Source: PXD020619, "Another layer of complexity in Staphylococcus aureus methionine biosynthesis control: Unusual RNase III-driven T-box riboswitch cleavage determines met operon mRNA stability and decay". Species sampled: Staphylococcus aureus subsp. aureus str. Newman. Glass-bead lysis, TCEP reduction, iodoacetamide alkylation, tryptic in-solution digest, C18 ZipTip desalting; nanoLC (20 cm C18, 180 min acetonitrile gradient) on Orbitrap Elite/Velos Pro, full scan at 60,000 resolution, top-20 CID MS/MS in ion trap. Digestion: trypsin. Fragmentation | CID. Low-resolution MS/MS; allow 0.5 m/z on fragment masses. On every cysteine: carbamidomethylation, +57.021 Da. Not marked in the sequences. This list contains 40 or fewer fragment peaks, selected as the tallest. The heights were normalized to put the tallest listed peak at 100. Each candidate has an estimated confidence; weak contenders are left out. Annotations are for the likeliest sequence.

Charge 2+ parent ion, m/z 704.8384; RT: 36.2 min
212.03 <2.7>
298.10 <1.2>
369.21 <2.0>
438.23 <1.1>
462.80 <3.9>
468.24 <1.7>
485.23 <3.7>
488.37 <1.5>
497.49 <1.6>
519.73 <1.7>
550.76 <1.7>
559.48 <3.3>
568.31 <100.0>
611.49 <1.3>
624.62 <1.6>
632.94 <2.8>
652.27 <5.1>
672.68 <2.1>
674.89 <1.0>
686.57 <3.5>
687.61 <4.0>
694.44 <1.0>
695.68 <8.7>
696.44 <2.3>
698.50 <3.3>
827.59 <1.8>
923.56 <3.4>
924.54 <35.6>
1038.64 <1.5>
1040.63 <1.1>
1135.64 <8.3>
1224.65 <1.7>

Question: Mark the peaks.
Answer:
y3	369.21
y4	497.49
y5	611.49
y6	698.50
y8	924.54
y8++	462.80
y10	1135.64
y10++	568.31
y11++	632.94
b5	485.23
b12	1224.65
y10-H2O++	559.48
b5-NH3	468.24
p-H2O++	695.68

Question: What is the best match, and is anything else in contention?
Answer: SGEPNPESNQALR(+10.01)
ID confidence: 99%